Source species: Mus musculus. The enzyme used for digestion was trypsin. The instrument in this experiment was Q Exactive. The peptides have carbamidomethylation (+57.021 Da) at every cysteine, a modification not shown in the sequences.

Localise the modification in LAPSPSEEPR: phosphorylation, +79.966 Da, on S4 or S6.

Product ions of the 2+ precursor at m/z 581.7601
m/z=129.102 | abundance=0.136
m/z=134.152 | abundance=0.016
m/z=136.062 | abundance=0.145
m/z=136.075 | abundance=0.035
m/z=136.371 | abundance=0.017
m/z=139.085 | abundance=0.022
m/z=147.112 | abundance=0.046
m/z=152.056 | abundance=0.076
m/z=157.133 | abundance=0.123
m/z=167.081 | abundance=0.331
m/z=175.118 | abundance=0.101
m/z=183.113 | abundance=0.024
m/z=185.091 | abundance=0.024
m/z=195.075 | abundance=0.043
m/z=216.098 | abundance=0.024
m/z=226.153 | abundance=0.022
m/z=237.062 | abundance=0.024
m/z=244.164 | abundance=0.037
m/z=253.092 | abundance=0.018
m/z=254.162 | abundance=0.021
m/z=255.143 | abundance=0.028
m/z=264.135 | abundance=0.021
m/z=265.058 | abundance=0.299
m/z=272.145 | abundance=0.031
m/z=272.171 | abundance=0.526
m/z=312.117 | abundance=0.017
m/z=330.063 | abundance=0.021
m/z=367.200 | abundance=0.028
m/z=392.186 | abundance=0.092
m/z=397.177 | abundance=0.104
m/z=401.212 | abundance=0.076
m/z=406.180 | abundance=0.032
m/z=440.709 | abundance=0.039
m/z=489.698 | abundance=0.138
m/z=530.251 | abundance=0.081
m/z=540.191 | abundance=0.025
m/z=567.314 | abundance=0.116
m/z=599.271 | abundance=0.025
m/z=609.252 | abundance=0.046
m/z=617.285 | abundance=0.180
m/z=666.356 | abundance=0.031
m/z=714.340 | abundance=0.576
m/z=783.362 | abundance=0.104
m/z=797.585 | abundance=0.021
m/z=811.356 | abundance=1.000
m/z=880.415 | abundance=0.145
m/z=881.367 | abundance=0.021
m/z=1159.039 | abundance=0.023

With the modification at S4, the peptide reads LAPS[+79.9663]PSEEPR. There is a fit between y5 at 617.285 and y6 at 714.340 and S4, and none between y5 at 617.285 and y6 at 714.340 and S6.

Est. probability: 0.99
Ion assignments: 157.13 [a2]; 167.08 [internal PS-H2O]; 175.12 [y1]; 185.09 [internal PS]; 237.06 [internal PS[+79.9663]-CO]; 254.16 [y2-H2O]; 255.14 [y2-NH3]; 265.06 [internal PS[+79.9663]]; 272.17 [y2]; 392.19 [y7-H3PO4(2+)]; 401.21 [y3]; 440.71 [y8-H3PO4(2+)]; 489.70 [y8(2+)]; 530.25 [y4]; 599.27 [y5-H2O]; 617.29 [y5]; 714.34 [y6]; 783.36 [y7-H3PO4]; 880.42 [y8-H3PO4]